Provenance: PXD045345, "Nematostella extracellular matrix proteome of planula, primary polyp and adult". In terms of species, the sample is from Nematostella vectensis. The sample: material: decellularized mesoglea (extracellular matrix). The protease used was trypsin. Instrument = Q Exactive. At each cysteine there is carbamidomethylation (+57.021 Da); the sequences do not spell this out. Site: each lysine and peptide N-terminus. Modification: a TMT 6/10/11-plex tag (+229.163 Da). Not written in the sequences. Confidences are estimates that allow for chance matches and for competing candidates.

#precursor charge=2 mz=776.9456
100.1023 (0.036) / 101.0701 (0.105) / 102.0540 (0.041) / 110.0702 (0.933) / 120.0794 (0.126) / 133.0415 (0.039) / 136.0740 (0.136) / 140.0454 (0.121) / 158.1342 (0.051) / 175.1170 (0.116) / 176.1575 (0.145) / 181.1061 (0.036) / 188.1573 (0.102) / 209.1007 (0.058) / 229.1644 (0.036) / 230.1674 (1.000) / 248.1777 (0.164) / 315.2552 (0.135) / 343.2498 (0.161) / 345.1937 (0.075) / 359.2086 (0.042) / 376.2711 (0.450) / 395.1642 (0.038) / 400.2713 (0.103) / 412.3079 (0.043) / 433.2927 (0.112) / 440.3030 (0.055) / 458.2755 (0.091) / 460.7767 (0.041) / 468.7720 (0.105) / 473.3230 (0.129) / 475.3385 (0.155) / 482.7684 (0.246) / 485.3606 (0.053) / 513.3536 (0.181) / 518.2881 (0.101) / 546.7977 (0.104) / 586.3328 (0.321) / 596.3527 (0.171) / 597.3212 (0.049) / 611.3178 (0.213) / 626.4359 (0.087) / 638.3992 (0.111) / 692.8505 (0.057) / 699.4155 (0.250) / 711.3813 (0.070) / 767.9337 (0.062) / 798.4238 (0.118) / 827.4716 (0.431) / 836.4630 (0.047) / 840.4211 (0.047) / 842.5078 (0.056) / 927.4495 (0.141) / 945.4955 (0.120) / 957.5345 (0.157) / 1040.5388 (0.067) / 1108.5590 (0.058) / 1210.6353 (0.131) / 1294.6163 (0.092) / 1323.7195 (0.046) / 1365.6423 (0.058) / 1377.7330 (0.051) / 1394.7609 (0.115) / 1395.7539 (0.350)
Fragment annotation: 376.2711 [y1 +K], 433.2927 [y2 +G], 596.3527 [y3 +Y], 711.3813 [y4 +D], 840.4211 [y5 +E], 927.4495 [y6 +S], 1040.5388 [y7 +L], 1210.6353 [y9 +GL], 343.2498 [b1 +I], 400.2713 [b2 +G], 513.3536 [b3 +L], 626.4359 [b4 +L], 842.5078 [b6 +SE], 957.5345 [b7 +D], 315.2552 [a1], 485.3606 [a3], 767.9337 [precursor-H2O 2+], 102.0540 [immonium E], 136.0740 [immonium Y], 230.1674 [cleaved tag]
Best candidate: IGLLSEDYGK (0.99)
Mods: only the fixed ones; Molecular formula: C65[13C]8H119N13[15N]2O21; Calculated monoisotopic mass: 1551.8914 Da; Precursor error: -9.5 ppm; Explained intensity: 37%; Cleavages seen: 9 of 9; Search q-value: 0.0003; Order taken from the database: none